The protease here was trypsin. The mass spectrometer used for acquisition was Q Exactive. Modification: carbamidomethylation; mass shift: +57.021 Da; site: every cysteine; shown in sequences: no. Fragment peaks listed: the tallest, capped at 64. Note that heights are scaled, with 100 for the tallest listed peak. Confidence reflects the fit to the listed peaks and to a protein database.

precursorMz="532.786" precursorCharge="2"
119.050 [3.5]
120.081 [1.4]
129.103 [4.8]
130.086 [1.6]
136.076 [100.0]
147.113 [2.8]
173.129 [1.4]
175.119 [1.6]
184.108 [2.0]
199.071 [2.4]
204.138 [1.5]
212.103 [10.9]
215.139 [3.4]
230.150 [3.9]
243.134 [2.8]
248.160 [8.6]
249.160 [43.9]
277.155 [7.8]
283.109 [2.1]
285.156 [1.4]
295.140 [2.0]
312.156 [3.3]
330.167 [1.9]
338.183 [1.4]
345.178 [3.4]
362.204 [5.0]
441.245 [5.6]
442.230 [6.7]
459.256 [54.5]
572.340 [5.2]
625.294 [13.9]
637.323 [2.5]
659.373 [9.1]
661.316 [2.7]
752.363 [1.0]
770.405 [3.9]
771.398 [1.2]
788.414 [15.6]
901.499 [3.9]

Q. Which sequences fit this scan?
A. YLESLPNTK (prob. 99%)

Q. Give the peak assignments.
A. 136.076 [immonium Y]; 459.256 [y4]; 249.160 [a2]; 788.414 [y7]; 212.103 [internal-PN]; 659.373 [y6]; 248.160 [y2]; 277.155 [b2]; 442.230 [y4-NH3]; 441.245 [y4-H2O]; 572.340 [y5]; 362.204 [y3]; 129.103 [y1-H2O]; 230.150 [y2-H2O]; 770.405 [y7-H2O]; 901.499 [y8]; 215.139 [internal-LE-CO]; 345.178 [y3-NH3]; 312.156 [internal-LES-H2O]; 147.113 [y1]; 243.134 [internal-LE]; 184.108 [internal-PN-CO]; 330.167 [internal-LES]; 130.086 [y1-NH3]

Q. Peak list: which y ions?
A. y1, y2, y3, y4, y5, y6, y7 and y8.

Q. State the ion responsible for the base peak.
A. At m/z 136.076 the ion is immonium Y, which denotes the immonium ion of tyrosine.